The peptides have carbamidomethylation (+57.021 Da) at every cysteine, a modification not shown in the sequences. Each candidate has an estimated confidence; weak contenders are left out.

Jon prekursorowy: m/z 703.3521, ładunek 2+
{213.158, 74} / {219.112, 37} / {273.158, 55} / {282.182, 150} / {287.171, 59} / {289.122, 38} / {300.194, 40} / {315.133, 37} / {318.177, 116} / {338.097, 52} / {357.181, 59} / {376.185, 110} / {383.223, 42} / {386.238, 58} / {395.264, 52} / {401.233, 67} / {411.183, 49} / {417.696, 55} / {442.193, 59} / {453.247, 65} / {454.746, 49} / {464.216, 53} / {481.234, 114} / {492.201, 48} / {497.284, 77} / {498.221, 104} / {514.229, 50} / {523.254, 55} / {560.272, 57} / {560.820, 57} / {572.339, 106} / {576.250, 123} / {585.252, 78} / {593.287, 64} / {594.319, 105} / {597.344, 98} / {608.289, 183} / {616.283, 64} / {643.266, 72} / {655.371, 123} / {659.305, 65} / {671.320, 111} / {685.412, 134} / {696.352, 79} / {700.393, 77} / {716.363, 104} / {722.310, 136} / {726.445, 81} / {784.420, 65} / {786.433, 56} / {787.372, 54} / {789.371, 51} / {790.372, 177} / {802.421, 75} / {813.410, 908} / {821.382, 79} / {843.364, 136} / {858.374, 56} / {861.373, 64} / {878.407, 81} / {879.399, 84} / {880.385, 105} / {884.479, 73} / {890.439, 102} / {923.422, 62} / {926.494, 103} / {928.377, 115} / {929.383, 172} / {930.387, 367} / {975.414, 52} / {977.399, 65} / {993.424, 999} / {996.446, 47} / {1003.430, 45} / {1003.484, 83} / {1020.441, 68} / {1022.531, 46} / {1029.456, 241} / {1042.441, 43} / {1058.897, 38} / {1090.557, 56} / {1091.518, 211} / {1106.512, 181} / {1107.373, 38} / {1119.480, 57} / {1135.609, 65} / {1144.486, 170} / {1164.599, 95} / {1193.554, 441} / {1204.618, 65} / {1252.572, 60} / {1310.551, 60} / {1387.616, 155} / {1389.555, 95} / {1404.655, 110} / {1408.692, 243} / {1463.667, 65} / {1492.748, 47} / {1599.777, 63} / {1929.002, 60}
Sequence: VLSIN[Deamidated]GVDMTEAR
Confidence: very strong
Not ruled out: none close
Theoretical neutral mass: 1404.6919 Da | Matched intensity: 22% | Bonds covered: 6 of 12 | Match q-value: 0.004 | Protein match: Protein scribble homolog (Scrib, Q80U72) | Measured neutral mass: 1404.690 Da | Residues the ladder does not order: V1-L2, D8-R13
Annotation: 213.158 b2 | 282.182 b3-18 | 300.194 b3 | 357.181 y3-18 | 395.264 b4-18 | 722.310 y6 | 821.382 y7 | 861.373 y8-17 | 878.407 y8 | 975.414 y9-18 | 993.424 y9 | 1106.512 y10 | 1193.554 y11

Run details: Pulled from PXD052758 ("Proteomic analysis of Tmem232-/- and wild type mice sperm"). Species of origin: Mus musculus. Digest: trypsin. Instrument of acquisition: timsTOF Pro. Fragments with a clear isotope pattern were recalculated as singly charged ions.